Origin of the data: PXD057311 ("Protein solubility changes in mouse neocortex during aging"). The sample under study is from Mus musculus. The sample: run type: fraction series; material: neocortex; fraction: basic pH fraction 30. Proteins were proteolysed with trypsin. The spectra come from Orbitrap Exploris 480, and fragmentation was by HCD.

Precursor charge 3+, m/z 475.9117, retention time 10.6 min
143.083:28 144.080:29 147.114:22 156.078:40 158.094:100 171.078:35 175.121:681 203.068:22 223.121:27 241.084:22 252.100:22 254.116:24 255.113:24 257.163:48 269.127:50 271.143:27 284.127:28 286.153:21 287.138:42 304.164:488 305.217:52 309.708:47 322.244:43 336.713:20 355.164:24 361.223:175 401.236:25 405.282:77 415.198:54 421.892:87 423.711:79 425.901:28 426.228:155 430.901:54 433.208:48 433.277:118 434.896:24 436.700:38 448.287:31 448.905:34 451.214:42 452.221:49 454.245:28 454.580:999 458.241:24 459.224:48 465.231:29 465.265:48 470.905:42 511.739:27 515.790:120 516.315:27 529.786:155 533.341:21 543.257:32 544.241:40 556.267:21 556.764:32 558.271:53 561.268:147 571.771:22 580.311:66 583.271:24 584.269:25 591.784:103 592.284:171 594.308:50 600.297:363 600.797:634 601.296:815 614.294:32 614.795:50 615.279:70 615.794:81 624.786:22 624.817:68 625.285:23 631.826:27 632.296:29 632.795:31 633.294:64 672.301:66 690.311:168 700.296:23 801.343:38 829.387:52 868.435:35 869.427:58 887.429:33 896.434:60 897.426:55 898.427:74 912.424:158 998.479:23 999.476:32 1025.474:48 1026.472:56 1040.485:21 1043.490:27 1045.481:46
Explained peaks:
| m/z | ion |
|---|---|
| 175.12 | y1 +R |
| 304.16 | y2 +E |
| 433.21 | y3 +E |
| 561.27 | y4 +Q |
| 690.31 | y5 +E |
| 423.71 | y6^2+ +R |
| 433.28 | b1 +[TMTpro]-Q |
| 580.31 | b2 +M[Oxidation] |
| 158.09 | y1-NH3 |
| 286.15 | y2-H2O |
| 287.14 | y2-NH3 |
| 415.20 | y3-H2O |
| 543.26 | y4-H2O |
| 544.24 | y4-NH3 |
| 672.30 | y5-H2O |
| 829.39 | y6-NH3 |
| 516.32 | b2-CH4SO |
| 405.28 | a1 |
| 454.58 | precursor-CH4SO^3+ |
| 305.22 | tag ion |
Shortlist:
1. [TMTpro]-QM[Oxidation]REQEER (99%)
Mods: a TMTpro tag on the N-terminus and oxidation on M2
Elemental formula: C50[13C]7H97N17[15N]2O21S
Theoretical neutral mass: 1424.7003 Da
Precursor error: +9.1 ppm
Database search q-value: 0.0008
Protein match: Glial fibrillary acidic protein (Gfap, P03995)
Position in protein: 306-313
Organism: Mus musculus